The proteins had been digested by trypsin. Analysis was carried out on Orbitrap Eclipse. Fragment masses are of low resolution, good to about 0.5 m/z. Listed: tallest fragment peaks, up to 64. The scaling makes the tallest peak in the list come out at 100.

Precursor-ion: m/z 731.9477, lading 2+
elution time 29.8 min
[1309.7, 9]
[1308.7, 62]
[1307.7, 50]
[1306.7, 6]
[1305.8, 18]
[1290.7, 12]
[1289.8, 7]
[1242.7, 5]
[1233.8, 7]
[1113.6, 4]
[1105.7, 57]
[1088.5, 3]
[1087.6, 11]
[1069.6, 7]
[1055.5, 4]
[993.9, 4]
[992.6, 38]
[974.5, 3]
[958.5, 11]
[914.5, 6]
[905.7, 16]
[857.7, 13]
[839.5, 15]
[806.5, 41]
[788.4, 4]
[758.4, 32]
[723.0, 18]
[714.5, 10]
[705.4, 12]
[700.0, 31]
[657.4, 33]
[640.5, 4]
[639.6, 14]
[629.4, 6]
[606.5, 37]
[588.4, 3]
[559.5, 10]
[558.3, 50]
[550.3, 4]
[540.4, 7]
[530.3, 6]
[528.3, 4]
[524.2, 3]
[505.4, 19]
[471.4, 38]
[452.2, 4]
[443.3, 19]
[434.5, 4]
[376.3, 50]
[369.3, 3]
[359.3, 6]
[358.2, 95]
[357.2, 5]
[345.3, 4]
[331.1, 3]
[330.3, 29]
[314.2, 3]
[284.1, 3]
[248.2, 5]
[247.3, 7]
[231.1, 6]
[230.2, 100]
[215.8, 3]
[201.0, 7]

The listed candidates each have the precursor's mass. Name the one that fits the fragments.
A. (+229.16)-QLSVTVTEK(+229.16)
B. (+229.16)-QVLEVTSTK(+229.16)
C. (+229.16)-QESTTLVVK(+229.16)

Answer: A

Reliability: 99%
Matched peaks:
ion	m/z
y1	376.3
y2	505.4
y3	606.5
y4	705.4
y5	806.5
y6	905.7
y7	992.6
y8	1105.7
b1	358.2
b2	471.4
b3	558.3
b4	657.4
b5	758.4
b6	857.7
b7	958.5
b8	1087.6
y3-H2O	588.4
y5-H2O	788.4
b3-H2O	540.4
b4-H2O	639.6
b6-H2O	839.5
b8-H2O	1069.6
a1	330.3
a2	443.3
a3	530.3
a4	629.4
prec-H2O(2+)	723.0
b3+i	559.5
b8+i	1088.5